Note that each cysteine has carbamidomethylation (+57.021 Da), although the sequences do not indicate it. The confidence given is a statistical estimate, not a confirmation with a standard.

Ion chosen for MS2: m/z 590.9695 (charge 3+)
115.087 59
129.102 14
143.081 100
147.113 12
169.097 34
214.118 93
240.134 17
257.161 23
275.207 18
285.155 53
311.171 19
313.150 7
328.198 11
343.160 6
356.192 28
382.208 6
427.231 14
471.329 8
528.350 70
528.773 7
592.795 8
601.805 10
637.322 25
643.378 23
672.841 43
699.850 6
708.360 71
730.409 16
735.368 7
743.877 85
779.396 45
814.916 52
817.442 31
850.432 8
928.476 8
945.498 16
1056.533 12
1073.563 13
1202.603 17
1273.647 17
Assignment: AAAAAAAAEQQSSN[Deamidated]GPVKK - confident, 99%
Mods: deamidation on N14
Precursor mass error: -2.3 ppm
Intensity explained: 93%
Bond coverage: 17 of 18
Taxon: Homo sapiens
Neutral mass: 1769.887 Da
Residues whose order the peaks leave open: P16-V17
Fragment ions:
115.087 59 a2
129.102 14 y1-H2O
143.081 100 b2
147.113 12 y1
169.097 34 ?
214.118 93 b3
240.134 17 ?
257.161 23 a4
275.207 18 y2
285.155 53 b4
311.171 19 ?
313.150 7 ?
328.198 11 a5
343.160 6 int. AAAE
356.192 28 b5
382.208 6 ?
427.231 14 b6
471.329 8 y4
528.350 70 y5
528.773 7 y10-NH3++
592.795 8 y11-H2O++
601.805 10 y11++
637.322 25 y12++
643.378 23 y6
672.841 43 y13++
699.850 6 y14-NH3++
708.360 71 y14++
730.409 16 y7
735.368 7 y15-NH3++
743.877 85 y15++
779.396 45 y16++
814.916 52 y17++
817.442 31 y8
850.432 8 y18++
928.476 8 y9-NH3
945.498 16 y9
1056.533 12 y10-NH3
1073.563 13 y10
1202.603 17 y11
1273.647 17 y12

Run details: Biological source: Homo sapiens. Enzyme: trypsin. The method of fragmentation was HCD.